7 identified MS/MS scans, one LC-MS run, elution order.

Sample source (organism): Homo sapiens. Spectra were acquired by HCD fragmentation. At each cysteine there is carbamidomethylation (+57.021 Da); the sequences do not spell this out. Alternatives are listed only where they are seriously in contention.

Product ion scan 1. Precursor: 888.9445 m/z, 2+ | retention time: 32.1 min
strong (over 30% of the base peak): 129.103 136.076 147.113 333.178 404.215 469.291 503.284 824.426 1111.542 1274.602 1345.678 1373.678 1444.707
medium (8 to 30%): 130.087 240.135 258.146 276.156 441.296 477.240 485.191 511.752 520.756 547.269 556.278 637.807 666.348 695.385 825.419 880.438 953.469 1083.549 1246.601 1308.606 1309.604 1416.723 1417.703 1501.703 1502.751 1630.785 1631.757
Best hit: RLGAAPEEESAYVAGEK [99%]
Labelled peaks:
ion	m/z
y1-H2O	129.103
y1-NH3	130.087
imm Y	136.076
y1	147.113
int. AAP	240.135
y2-H2O	258.146
y2	276.156
y3	333.178
y4	404.215
a5	441.296
b5	469.291
b9^2+	477.240
int. PEEE	485.191
y5	503.284
b10-H2O^2+	511.752
b10^2+	520.756
b11-H2O^2+	547.269
b11^2+	556.278
b12^2+	637.807
y6	666.348
b7	695.385
b8	824.426
precursor-NH3^2+	880.438
b9	953.469
a11	1083.549
b11	1111.542
b12	1274.602
y12	1308.606
y12 13C	1309.604
a13	1345.678
b13	1373.678
a14	1416.723
b14	1444.707
b16	1630.785

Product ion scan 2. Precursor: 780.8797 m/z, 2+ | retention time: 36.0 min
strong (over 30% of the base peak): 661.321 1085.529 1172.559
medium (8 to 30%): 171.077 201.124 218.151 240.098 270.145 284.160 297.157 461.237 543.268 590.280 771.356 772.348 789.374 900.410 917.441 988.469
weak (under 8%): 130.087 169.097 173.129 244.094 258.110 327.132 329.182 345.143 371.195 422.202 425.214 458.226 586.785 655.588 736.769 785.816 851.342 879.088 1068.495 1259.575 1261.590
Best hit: LSTSSPAQQAENEAK [99%]
Labelled peaks:
ion	m/z
y1-NH3	130.087
int. PA	169.097
a2	173.129
b2	201.124
y2	218.151
int. EN	244.094
b3-H2O	284.160
int. PAQ	297.157
y3-H2O	329.182
b4-H2O	371.195
int. PAQQ	425.214
b5-H2O	458.226
y4	461.237
y10^2+	543.268
y11^2+	586.785
y5	590.280
y6	661.321
y7-NH3	772.348
y7	789.374
y8-NH3	900.410
y8	917.441
y9	988.469
y10-NH3	1068.495
y10	1085.529
y11	1172.559

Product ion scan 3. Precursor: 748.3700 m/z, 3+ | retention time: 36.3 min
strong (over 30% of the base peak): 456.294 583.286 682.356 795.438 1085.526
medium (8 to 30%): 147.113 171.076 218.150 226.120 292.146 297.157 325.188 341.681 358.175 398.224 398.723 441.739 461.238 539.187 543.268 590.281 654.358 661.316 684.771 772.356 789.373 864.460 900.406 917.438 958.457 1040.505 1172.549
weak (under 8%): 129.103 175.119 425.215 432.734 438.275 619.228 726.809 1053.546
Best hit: [Acetyl]-GSTAPQVLSTSSPAQQAENEAK [90%]
Labelled peaks:
ion	m/z
y1-H2O	129.103
y1	147.113
y2	218.150
int. APQ	297.157
int. PQV	325.188
int. PAQQ	425.215
int. PQVL	438.275
y4	461.238
y10^2+	543.268
y5	590.281
y6	661.316
y7-NH3	772.356
y7	789.373
y8-NH3	900.406
y8	917.438
y10	1085.526
y11	1172.549

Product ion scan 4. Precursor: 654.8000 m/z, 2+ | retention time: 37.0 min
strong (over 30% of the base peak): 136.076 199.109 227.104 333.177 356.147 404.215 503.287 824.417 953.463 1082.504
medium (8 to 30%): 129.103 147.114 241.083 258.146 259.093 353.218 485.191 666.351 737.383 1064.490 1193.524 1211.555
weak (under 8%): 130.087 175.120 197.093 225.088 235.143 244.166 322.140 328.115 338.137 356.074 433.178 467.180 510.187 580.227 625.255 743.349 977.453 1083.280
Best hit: PEEESAYVAGEK [99%]
Labelled peaks:
ion	m/z
y1-H2O	129.103
y1-NH3	130.087
imm Y	136.076
y1	147.114
a2	199.109
b2	227.104
int. EE-H2O	241.083
y2-H2O	258.146
int. EE	259.093
int. SAY	322.140
y3	333.177
b3-H2O	338.137
b3	356.147
y4	404.215
b4-H2O	467.180
b4	485.191
y5	503.287
b6-H2O	625.255
y6	666.351
y7	737.383
y8	824.417
y9	953.463
y10-H2O	1064.490
y10	1082.504
y11-H2O	1193.524
y11	1211.555

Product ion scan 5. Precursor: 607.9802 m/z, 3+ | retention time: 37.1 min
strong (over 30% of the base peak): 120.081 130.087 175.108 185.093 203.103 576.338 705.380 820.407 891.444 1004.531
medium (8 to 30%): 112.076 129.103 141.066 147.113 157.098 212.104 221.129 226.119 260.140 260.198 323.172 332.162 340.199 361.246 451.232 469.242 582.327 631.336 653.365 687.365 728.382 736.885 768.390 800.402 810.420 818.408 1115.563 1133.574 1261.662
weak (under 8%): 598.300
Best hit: TTFPNKELADESQTLK [99%]
Labelled peaks:
ion	m/z
imm F	120.081
y1-H2O	129.103
y1-NH3	130.087
y1	147.113
a2	175.108
b2-H2O	185.093
b2	203.103
int. PN	212.104
y2	260.198
b3-H2O	332.162
int. PNK	340.199
y3	361.246
int. PNKE	469.242
y5	576.338
int. PNKEL	582.327
y11^2+	631.336
int. PNKELA	653.365
y6-H2O	687.365
y6	705.380
y13^2+	736.885
b7-H2O	800.402
y14^2+	810.420
b7	818.408
y7	820.407
y8	891.444
y9	1004.531
y10-H2O	1115.563
y10	1133.574
y11	1261.662

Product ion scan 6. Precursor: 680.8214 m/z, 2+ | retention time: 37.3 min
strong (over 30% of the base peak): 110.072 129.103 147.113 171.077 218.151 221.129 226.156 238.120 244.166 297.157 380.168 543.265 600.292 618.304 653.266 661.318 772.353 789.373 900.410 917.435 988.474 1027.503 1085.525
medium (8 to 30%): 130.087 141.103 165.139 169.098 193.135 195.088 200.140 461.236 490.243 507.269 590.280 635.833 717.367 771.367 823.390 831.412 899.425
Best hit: TSSPAQQAENEAK [99%]
Labelled peaks:
ion	m/z
y1-H2O	129.103
y1-NH3	130.087
y1	147.113
b2-H2O	171.077
y2-H2O	200.140
y2	218.151
int. PAQ	297.157
y4	461.236
y10^2+	543.265
y5	590.280
y6	661.318
b8	771.367
y7-NH3	772.353
y7	789.373
y8-H2O	899.425
b9	900.410
y8	917.435
y9	988.474
y10	1085.525

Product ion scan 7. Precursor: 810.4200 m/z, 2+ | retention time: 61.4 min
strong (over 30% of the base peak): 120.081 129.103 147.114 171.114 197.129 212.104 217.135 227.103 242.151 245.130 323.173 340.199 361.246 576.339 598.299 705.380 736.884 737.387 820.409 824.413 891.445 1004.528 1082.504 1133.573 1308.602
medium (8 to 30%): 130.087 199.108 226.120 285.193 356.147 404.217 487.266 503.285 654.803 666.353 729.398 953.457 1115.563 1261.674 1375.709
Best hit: FPNKELADESQTLK [99%]
Labelled peaks:
ion	m/z
imm F	120.081
y1-H2O	129.103
y1-NH3	130.087
y1	147.114
int. PN	212.104
a2	217.135
b2	245.130
int. PNK	340.199
y3	361.246
b4	487.266
y5	576.339
b5-H2O	598.299
y6	705.380
b6	729.398
y13^2+	736.884
y13^2+ 13C	737.387
y7	820.409
y8	891.445
y9	1004.528
y10-H2O	1115.563
y10	1133.573
y11	1261.674
y12	1375.709